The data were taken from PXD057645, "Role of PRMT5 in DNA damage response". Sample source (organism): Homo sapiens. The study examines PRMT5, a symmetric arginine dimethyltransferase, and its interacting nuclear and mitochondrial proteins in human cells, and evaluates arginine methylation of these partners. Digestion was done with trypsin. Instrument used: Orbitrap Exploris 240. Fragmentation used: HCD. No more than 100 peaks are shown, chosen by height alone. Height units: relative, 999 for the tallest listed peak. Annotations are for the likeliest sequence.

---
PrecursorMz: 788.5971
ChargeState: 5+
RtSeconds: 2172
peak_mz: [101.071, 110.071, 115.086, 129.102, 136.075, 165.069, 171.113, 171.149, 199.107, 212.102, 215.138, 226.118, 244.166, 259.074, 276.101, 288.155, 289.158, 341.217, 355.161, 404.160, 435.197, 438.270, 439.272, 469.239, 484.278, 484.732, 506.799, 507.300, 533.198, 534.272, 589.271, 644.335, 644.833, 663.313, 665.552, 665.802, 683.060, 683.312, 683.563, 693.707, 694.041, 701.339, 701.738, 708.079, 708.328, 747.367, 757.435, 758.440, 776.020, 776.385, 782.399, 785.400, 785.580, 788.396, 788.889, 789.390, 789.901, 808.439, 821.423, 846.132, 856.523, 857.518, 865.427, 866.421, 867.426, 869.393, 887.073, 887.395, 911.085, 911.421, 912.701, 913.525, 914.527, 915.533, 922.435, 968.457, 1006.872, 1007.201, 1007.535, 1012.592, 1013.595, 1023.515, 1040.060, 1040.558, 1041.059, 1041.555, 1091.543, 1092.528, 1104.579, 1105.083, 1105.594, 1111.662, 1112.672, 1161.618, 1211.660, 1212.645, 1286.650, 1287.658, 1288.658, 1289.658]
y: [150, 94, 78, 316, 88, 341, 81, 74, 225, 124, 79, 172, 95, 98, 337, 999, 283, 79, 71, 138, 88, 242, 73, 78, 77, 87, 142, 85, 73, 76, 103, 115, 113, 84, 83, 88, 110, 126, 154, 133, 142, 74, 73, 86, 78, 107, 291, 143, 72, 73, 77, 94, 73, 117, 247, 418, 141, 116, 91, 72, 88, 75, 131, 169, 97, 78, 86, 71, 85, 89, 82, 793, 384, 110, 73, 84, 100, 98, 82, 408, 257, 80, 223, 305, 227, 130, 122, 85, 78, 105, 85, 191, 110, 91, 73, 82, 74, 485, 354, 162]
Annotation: 244.166 y(2) +PK, 341.217 y(3) +P, 171.113 y(3)^2+, 438.270 y(4) +P, 757.435 y(6) +YR, 913.525 y(8) +GV, 1012.592 y(9) +V, 506.799 y(9)^2+, 1111.662 y(10) +V, 1040.060 y(18)^2+, 693.707 y(18)^3+, 1104.579 y(19)^2+ +E, 276.101 b(2) +M(+15.99)Q, 404.160 b(3) +Q, 533.198 b(4) +E, 129.102 y(1)-18, 212.102 b(2)-64, 259.074 b(2)-17, 355.161 internal PQE, 101.071 immonium Q, 110.071 immonium H, 136.075 immonium Y, 439.272 y(4) isotope, 507.300 y(9)^2+ isotope, 694.041 y(18)^3+ isotope, 758.440 y(6) isotope, 914.527 y(8) isotope, 915.533 y(8) 2nd isotope, 1013.595 y(9) isotope, 1040.558 y(18)^2+ isotope, 1041.059 y(18)^2+ 2nd isotope, 1041.555 y(18)^2+ 3rd isotope, 1105.083 y(19)^2+ isotope, 1112.672 y(10) isotope
Best candidate: M(+15.99)QQENM(+15.99)KPQEQLTLEPYERDHAVVVGVYRPPPK, confident
Molecular formula: C172H272N48O54S2 | Cleavages seen: 12 of 32 | Protein match: rRNA 2'-O-methyltransferase fibrillarin (FBL, P22087) | Protein positions: 286-318 | Organism: Homo sapiens | Precursor neutral mass: 3937.949 Da | Order not shown by the fragments: M1-Q2, N5-L14, P16-V23, G26-V27, Y28-R29, P32-K33